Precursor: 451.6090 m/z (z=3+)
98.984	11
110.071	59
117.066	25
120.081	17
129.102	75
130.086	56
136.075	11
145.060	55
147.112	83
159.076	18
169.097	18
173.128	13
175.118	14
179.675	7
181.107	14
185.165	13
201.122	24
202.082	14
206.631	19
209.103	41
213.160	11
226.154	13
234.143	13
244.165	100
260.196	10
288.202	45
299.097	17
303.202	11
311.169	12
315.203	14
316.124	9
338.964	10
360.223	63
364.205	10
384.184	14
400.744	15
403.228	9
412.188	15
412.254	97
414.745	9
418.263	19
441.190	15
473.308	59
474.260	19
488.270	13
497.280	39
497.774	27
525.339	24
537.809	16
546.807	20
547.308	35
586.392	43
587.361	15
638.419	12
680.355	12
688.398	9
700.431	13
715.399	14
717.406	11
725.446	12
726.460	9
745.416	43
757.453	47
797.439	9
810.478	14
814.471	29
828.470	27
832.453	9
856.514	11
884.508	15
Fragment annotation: [(147.112, "y1"), (244.165, "y2"), (315.203, "y3"), (412.254, "y4"), (206.631, "y4²⁺"), (525.339, "y5"), (638.419, "y6"), (725.446, "y7"), (129.102, "b2²⁺"), (715.399, "b6"), (414.745, "b7²⁺"), (130.086, "y1-NH3"), (226.154, "y2-H2O"), (810.478, "b7-H2O")]
Peptide matches:
- KKEELSLLPAPK [near certain]
Modified residues: none | Intensity explained: 31% | Cleavages seen: 8 of 11 | Residues whose order the peaks leave open: E3-L5
Likely interfering peptide: ASGTLADLR/2 at m/z 452.25, with b2 159.076, y1 175.118, y2 288.202, y3 403.228, y6 688.398, y7 745.416, y8 832.453

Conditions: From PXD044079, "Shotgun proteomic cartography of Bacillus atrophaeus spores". This one is from Bacillus atrophaeus ATCC 9372. The sample: strain: ATCC 9372; material: spores; extract: SDS-PAGE single band, trypsin digest. Protein cleavage by trypsin. The instrument in this experiment was Q Exactive HF.